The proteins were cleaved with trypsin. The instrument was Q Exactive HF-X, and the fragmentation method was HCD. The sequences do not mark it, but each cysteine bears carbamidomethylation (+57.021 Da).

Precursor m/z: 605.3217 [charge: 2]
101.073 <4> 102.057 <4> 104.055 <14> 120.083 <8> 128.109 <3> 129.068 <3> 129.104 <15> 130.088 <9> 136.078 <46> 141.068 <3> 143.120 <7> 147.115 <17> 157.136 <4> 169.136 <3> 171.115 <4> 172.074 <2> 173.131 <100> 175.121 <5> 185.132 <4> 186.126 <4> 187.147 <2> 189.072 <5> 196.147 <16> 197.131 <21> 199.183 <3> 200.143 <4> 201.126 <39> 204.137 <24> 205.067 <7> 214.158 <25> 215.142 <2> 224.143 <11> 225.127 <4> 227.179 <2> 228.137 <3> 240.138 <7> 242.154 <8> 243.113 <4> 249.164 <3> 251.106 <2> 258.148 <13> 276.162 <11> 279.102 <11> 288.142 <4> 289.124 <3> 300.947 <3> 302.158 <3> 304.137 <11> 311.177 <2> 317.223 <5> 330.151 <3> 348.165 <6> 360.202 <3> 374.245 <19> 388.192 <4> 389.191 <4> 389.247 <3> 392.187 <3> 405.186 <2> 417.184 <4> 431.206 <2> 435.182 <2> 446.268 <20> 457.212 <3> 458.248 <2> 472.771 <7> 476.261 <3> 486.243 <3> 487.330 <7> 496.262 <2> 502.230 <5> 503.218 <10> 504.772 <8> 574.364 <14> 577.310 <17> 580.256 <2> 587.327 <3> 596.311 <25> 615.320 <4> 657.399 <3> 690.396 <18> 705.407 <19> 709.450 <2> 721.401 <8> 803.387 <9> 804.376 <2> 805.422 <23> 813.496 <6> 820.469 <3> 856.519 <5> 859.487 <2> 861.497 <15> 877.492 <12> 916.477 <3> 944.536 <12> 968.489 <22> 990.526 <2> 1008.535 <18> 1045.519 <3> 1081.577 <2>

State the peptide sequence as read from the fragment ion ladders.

Given a precursor m/z of 605.3217 and a charge of 2+, the neutral mass equals 1208.629 Da.

Stepping through the y ions from the C-terminus, beginning from water plus a proton (19.018):
y1 147.115: +128.097 = K
y2 276.162: +129.047 = E
y3 389.247: +113.085 = L/I
y4 446.268: +57.021 = G
y5 577.310: +131.042 = M
y6 690.396: +113.086 = L/I
y7 805.422: +115.026 = D
y8 968.489: +163.067 = Y
y9 1081.577: +113.088 = L/I
From the last y ion to the intact peptide (MH+): 128.06 = Q

For the matched peptide, QLYDLMGIEK, the calculated mass is 1208.611 Da. Note that the steps do not separate L from I.

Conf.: confident
Fragment assignments: 136.078 imm. Y, 596.311 prec-H2O²⁺, 214.158 a2, 805.422 y7, 968.489 y8, 446.268 y4, 690.396 y6, 577.310 y5, 147.115 y1, 129.104 y1-H2O, 104.055 imm. M, 258.148 y2-H2O, 276.162 y2, 224.143 b2-H2O, 503.218 b4-NH3, 803.387 b7-H2O, 130.088 y1-NH3, 242.154 b2, 417.184 internal-DLMG, 225.127 b2-NH3, 615.320 b5-H2O, 388.192 b3-NH3, 102.057 imm. E, 101.073 a1, 389.247 y3, 392.187 internal-LYD, 302.158 internal-LMG, 916.477 b8-H2O, 1045.519 b9-H2O, 1081.577 y9, 804.376 b7-NH3
Probable co-eluting peptide: SIM[+15.9949]GVMSLGIGK [z=2] - 201.126 b2, 204.137 y2, 317.223 y3, 348.165 b3, 374.245 y4, 405.186 b4, 487.330 y5, 574.364 y6, 705.407 y7, 861.497 y9, 1008.535 y10